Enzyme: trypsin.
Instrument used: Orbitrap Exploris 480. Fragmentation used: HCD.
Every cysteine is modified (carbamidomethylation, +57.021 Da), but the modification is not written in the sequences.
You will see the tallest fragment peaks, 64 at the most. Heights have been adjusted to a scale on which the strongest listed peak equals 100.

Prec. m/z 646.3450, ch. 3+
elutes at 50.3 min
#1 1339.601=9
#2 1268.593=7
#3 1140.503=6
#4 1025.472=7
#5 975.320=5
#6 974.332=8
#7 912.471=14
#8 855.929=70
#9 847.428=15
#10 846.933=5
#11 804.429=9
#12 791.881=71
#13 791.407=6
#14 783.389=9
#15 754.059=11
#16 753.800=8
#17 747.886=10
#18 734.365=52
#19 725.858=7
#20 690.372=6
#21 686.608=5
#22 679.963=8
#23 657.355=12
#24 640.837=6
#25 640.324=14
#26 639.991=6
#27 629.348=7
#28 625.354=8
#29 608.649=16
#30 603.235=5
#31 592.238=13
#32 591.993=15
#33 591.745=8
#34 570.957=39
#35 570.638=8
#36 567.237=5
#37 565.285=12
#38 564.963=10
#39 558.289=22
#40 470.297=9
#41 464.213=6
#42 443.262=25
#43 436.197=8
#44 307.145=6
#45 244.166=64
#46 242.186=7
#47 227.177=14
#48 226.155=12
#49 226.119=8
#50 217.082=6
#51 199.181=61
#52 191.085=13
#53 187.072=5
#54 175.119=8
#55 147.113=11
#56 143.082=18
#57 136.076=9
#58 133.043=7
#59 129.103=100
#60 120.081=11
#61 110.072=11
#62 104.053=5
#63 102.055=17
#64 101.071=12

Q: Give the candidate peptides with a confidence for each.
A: LLKN[+0.9840]QRESYFVDAQPK
ID confidence: near certain, 99%

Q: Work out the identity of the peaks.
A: 101.071 Q immonium | 102.055 E immonium | 120.081 F immonium | 129.103 y1-H2O | 136.076 Y immonium | 147.113 y1 | 187.072 internal DA | 199.181 a2 | 217.082 internal ES | 226.119 internal QP | 226.155 y2-H2O | 227.177 b2 | 242.186 internal LK | 244.166 y2 | 443.262 y4 | 470.297 b4 | 558.289 y5 | 570.957 y14+++ | 608.649 y15+++ | 640.324 y6-NH3 | 640.837 b10++ | 657.355 y6 | 690.372 b11++ | 725.858 y12-NH3++ | 734.365 y12++ | 747.886 b12++ | 791.881 y13++ | 804.429 y7 | 847.428 b14++ | 855.929 y14++ | 912.471 y15++